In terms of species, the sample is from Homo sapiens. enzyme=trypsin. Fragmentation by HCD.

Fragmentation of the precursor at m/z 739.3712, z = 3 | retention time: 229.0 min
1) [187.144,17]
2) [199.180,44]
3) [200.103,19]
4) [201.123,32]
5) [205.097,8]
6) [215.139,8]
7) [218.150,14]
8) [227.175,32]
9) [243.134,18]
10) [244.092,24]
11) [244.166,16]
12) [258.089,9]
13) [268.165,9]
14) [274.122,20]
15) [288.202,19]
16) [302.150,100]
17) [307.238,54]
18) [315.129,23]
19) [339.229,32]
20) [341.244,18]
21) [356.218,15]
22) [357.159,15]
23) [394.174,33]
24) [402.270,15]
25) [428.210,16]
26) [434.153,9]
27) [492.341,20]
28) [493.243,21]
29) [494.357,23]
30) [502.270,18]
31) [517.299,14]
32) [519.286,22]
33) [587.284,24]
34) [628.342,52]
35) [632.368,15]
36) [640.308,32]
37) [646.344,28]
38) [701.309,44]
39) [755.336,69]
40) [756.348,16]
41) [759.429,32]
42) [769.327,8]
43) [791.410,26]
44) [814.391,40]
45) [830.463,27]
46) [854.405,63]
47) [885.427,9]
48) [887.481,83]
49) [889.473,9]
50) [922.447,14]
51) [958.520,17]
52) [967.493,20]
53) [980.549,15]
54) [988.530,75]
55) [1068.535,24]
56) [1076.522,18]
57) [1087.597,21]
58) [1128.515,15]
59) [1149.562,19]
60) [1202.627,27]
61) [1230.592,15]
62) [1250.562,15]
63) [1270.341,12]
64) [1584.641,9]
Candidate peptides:
1. LC(+57.02)C(+57.02)PVALAQDVTGALEDALAK with an M+1 precursor | good, 85%
Formula: C94H159N25O32S2 | Calculated mass: 2214.1024 Da | Bonds covered: 15 of 20 | Residues the ladder does not order: L1-C2, P4-A6, A18-L19, A20-K21
Ions assigned:
ion	m/z
y2-NH3	201.123
y2	218.150
internal PVA	268.165
b2	274.122
internal AQD	315.129
internal C(+57.02)PV	357.159
y4	402.270
b3	434.153
y5	517.299
y6	646.344
b6	701.309
y7	759.429
b7	814.391
y8	830.463
b8	885.427
y9	887.481
y10	988.530
y11	1087.597
b10	1128.515
y12	1202.627